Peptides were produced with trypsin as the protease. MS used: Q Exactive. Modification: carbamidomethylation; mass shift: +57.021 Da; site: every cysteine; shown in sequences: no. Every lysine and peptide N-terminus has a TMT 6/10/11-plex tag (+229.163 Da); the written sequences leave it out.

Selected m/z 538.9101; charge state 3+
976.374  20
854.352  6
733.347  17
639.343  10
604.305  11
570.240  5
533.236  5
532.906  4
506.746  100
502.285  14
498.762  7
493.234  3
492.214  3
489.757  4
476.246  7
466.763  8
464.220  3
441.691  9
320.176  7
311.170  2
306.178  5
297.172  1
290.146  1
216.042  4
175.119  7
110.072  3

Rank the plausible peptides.
QGSHY[Phospho]EQSVDR
Certainty: almost certain, 99%

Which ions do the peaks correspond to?
110.07 immonium H
175.12 y1
216.04 immonium Y(ph)
290.15 y2
311.17 b4-H2O(2+)
320.18 b4(2+)
441.69 b5(2+)
476.25 y4
502.29 b3
532.91 prec-H2O(3+)
533.24 prec-NH3(3+)
570.24 b7(2+)
604.31 y5
639.34 b4
733.35 y6
976.37 y7

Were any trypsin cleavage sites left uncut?
No.

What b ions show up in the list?
b3, b4, b5 and b7.